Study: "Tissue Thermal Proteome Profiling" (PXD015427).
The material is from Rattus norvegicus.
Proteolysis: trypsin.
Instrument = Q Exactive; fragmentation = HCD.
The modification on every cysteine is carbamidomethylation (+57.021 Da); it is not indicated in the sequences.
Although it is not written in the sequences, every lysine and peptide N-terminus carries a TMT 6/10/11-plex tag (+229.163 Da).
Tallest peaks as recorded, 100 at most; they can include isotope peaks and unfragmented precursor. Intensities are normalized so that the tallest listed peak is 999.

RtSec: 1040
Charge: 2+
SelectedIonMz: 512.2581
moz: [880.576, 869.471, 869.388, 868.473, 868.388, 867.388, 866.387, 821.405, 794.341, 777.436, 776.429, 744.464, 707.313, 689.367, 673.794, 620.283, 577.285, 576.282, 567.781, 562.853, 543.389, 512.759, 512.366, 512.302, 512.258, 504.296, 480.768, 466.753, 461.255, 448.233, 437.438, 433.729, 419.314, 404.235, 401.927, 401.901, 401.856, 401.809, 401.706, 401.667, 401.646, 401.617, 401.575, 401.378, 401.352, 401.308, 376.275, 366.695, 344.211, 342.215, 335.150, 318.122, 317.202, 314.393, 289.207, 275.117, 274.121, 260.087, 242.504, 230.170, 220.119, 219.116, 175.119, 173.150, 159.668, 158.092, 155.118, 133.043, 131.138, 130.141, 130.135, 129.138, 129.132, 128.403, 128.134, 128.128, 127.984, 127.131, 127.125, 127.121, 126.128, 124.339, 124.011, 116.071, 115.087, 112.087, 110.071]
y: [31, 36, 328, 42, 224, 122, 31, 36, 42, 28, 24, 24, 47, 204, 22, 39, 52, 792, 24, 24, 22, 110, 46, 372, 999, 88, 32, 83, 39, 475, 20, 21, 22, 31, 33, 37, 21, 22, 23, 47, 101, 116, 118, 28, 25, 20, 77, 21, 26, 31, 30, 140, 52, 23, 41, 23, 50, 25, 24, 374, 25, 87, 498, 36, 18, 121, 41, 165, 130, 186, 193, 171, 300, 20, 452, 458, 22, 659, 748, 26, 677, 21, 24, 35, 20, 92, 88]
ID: SSGDLCR
Certainty: 99%
Modifications: only the fixed ones | Calculated monoisotopic mass: 1022.5018 Da | Precursor mass error: -0.1 ppm | Backbone bonds with an ion: 6 of 6 | Protein match: FCH and mu domain containing endocytic adaptor 1 (Fcho1, D3ZIM5) | Protein positions: 569-575 | Protein's organism: Rattus norvegicus | Precursor neutral mass: 1022.502 Da | Order not fixed by the main ion series: none
Fragment ions: y1 at 175.119; y2 at 335.150; y3 at 448.233; y5 at 620.283; y6 at 707.313; b1 at 317.202; b2 at 404.235; b3 at 461.255; b4 at 576.282; b5 at 689.367; y1-NH3 at 158.092; y2-NH3 at 318.122; a1 at 289.207; parent²⁺ at 512.258; internal SGD at 260.087; internal LC at 274.121; imm(R-NH3) at 112.087; imm(C(cam)) at 133.043; tag ion at 230.170; reporter ion at 126.128; reporter ion at 127.121; reporter ion at 127.125; reporter ion at 127.131; reporter ion at 128.128; reporter ion at 128.134; reporter ion at 129.132; reporter ion at 129.138; reporter ion at 130.135; reporter ion at 130.141; reporter ion at 131.138; parent²⁺ 13C at 512.759; b4 13C at 577.285